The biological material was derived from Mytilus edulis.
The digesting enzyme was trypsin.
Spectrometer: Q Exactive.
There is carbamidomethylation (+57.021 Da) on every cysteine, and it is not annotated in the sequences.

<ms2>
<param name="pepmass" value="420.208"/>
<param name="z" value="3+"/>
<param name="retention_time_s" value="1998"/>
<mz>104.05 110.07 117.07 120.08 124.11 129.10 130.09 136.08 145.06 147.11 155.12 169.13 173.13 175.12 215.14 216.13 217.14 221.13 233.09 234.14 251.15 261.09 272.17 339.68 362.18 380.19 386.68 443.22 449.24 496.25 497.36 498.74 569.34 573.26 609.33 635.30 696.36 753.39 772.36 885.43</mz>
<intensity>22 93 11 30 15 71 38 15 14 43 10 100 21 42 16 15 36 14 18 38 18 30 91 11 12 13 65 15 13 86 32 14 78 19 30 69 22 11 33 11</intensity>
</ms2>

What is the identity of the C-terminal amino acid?
That is lysine (K).

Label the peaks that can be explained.
y(1) +K 147.11, y(2) +S 234.14, y(5) +GSA 449.24, y(7) +GE 635.30, y(8) +H 772.36, y(8)^2 386.68, y(9) +L 885.43, y(9)^2 443.22, y(11)^2 +ME 573.26, y(1)-H2O 129.10, y(1)-NH3 130.09, y(2)-H2O 216.13, y(10)-H2O^2 498.74, a(2) 217.14, internal ELH-H2O 362.18, internal ELH 380.19, immonium M 104.05, immonium H 110.07

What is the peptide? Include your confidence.
LMELHGEGSASK
Chance of being right: 99%
Lower-ranked matches: none close

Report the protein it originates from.
Small ribosomal subunit protein eS1 (MEDL_26476, A0A8S3S1Z5), residues 228 to 239; the same sequence is also encoded elsewhere (other genes: 1).

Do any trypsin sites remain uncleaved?
Missed sites: 0.

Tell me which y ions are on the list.
y1, y2, y5, y7, y8, y9 and y11.

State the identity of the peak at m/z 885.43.
The identity of the m/z 885.43 peak is y(9): the last 9 residues (LHGEGSASK), charge 1+.